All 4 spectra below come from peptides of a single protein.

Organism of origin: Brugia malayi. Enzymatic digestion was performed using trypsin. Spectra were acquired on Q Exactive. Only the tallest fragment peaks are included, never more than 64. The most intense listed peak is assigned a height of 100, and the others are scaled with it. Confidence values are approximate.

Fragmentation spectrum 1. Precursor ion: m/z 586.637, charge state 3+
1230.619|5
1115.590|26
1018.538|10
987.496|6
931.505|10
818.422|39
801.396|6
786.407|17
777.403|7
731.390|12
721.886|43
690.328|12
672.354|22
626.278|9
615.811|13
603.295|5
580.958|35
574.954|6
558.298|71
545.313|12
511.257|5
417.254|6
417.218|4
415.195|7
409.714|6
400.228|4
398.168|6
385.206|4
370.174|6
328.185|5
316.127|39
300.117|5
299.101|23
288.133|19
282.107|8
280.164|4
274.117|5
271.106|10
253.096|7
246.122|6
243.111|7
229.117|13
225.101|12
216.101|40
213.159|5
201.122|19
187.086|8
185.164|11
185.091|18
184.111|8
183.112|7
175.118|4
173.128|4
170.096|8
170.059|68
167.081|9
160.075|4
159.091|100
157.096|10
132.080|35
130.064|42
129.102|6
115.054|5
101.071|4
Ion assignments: 417.254 y3 +NRK | 545.313 y4 +Q | 731.390 y5 +W | 818.422 y6 +S | 409.714 y6^2 | 931.505 y7 +I | 1018.538 y8 +S | 1115.590 y9 +P | 558.298 y9^2 | 1230.619 y10 +D | 615.811 y10^2 | 672.354 y11^2 +L | 721.886 y12^2 +V | 786.407 y13^2 +E | 316.127 b2 +WE | 415.195 b3 +V | 129.102 y1-18 | 400.228 y3-17 | 801.396 y6-17 | 777.403 y13-18^2 | 288.133 a2 | 580.958 prec-17^3 | 157.096 internal-PS-28 | 167.081 internal-PS-18 | 173.128 internal-SI-28 | 183.112 internal-SI-18 | 185.091 internal-PS | 185.164 internal-VL-28 | 201.122 internal-SI | 213.159 internal-VL | 229.117 internal-EV | 246.122 internal-SW-28 | 274.117 internal-SW | 282.107 internal-DPS-18 | 300.117 internal-DPS | 328.185 internal-VLD | 385.206 internal-PSIS | 101.071 imm Q | 159.091 imm W
Shortlist:
#1 WEVLDPSISWQNRK (almost certain)

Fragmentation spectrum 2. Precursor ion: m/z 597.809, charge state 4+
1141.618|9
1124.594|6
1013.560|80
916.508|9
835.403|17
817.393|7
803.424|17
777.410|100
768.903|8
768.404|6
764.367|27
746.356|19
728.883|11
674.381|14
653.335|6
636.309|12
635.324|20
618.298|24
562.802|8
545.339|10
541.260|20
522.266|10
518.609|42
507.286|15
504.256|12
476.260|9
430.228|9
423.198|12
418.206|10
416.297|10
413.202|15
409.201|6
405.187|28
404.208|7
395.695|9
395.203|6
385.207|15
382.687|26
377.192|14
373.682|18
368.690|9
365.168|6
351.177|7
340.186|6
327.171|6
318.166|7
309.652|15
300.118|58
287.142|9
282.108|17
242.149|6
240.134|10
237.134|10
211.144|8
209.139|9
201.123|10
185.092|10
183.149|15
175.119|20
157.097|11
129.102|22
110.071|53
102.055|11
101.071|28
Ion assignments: 175.119 y1 +R | 416.297 y3 +KI | 545.339 y4 +E | 674.381 y5 +E | 803.424 y6 +E | 916.508 y7 +L | 1013.560 y8 +P | 507.286 y8^2 | 1141.618 y9 +Q | 728.883 y12^2 +SDL | 777.410 y13^2 +P | 518.609 y13^3 | 423.198 b4 | 522.266 b5 +V | 636.309 b6 +N | 764.367 b7 +Q | 382.687 b7^2 | 835.403 b8 +A | 418.206 b8^2 | 1124.594 y9-17 | 562.802 y9-17^2 | 768.404 y13-18^2 | 768.903 y13-17^2 | 405.187 b4-18 | 504.256 b5-18 | 618.298 b6-18 | 309.652 b6-18^2 | 746.356 b7-18 | 373.682 b7-18^2 | 817.393 b8-18 | 409.201 b8-18^2 | 102.055 a1 | 395.203 a4 | 129.102 internal-GV-28 | 157.097 internal-GV | 183.149 internal-PL-28 | 185.092 internal-PS | 209.139 internal-VH-28 | 211.144 internal-PL | 237.134 internal-VH | 242.149 internal-LQ | 282.108 internal-PSD-18 | 300.118 internal-PSD | 340.186 internal-PLE | 351.177 internal-HVN | 413.202 internal-PSDL | 541.260 internal-PSDLQ | 101.071 imm Q | 110.071 imm H
Shortlist:
#1 EGVHVNQAPSDLQPLEEEKIR (almost certain)

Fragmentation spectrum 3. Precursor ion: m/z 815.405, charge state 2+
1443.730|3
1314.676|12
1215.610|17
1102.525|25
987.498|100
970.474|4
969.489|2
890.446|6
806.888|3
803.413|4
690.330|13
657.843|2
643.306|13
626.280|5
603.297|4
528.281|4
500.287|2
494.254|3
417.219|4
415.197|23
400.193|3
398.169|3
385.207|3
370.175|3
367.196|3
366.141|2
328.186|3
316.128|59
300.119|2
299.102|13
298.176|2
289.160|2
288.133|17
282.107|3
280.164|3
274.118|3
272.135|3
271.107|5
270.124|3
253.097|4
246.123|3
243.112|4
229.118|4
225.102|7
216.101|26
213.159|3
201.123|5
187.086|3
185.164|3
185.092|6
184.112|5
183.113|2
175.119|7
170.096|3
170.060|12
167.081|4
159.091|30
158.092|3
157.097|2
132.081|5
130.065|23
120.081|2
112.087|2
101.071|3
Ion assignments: 175.119 y1 +R | 289.160 y2 +N | 417.219 y3 +Q | 603.297 y4 +W | 690.330 y5 +S | 803.413 y6 +I | 890.446 y7 +S | 987.498 y8 +P | 494.254 y8^2 | 1102.525 y9 +D | 1215.610 y10 +L | 1314.676 y11 +V | 657.843 y11^2 | 1443.730 y12 +E | 316.128 b2 +WE | 415.197 b3 +V | 528.281 b4 +L | 643.306 b5 +D | 158.092 y1-17 | 272.135 y2-17 | 400.193 y3-17 | 969.489 y8-18 | 970.474 y8-17 | 288.133 a2 | 500.287 a4 | 806.888 prec-17^2 | 157.097 internal-PS-28 | 167.081 internal-PS-18 | 183.113 internal-SI-18 | 185.092 internal-PS | 185.164 internal-VL-28 | 201.123 internal-SI | 213.159 internal-VL | 229.118 internal-EV | 246.123 internal-SW-28 | 274.118 internal-SW | 280.164 internal-PSI-18 | 282.107 internal-DPS-18 | 298.176 internal-PSI | 300.119 internal-DPS | 328.186 internal-VLD | 385.207 internal-PSIS | 101.071 imm Q | 112.087 imm R-17 | 159.091 imm W
Shortlist:
#1 WEVLDPSISWQNR (almost certain)

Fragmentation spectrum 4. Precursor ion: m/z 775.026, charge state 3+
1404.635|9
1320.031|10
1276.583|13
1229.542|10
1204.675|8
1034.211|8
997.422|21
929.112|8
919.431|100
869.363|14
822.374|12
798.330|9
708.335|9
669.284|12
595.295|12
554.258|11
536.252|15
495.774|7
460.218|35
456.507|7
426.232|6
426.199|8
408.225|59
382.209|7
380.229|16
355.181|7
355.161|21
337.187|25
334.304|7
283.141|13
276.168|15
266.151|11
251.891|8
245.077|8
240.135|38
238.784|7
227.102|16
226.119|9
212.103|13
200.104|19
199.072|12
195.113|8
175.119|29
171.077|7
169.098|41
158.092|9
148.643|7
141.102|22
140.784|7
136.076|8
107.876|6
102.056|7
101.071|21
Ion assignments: 175.119 y1 +R | 276.168 y2 +T | 536.252 y4 +ME | 708.335 y6 +AT | 822.374 y7 +N | 919.431 y8 +P | 460.218 y8^2 | 169.098 b2 +PA | 266.151 b3 +P | 337.187 b4 +A | 408.225 b5 +A | 1276.583 b13 | 1404.635 b14 +Q | 158.092 y1-17 | 141.102 a2 | 380.229 a5 | 200.104 internal-QA | 212.103 internal-PN | 226.119 internal-QP | 227.102 internal-PE | 240.135 internal-APA | 245.077 internal-DE | 283.141 internal-PNA | 355.161 internal-PEQ | 426.199 internal-APEQ | 554.258 internal-PEQAQ | 669.284 internal-PEQAQD | 101.071 imm Q | 102.056 imm E
Shortlist:
#1 PAPAAPEQAQDEAQPNATMETR (almost certain)

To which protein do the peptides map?
BMA-UNC-87, isoform b (Bma-unc-87, A0A5S6PJF5).

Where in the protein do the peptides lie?
PAPAAPEQAQDEAQPNATMETR (2-23), EGVHVNQAPSDLQPLEEEKIR (123-143), WEVLDPSISWQNR (265-277), WEVLDPSISWQNRK (265-278).

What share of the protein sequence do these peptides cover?
Residue count: 57 covered of 376 total (15%).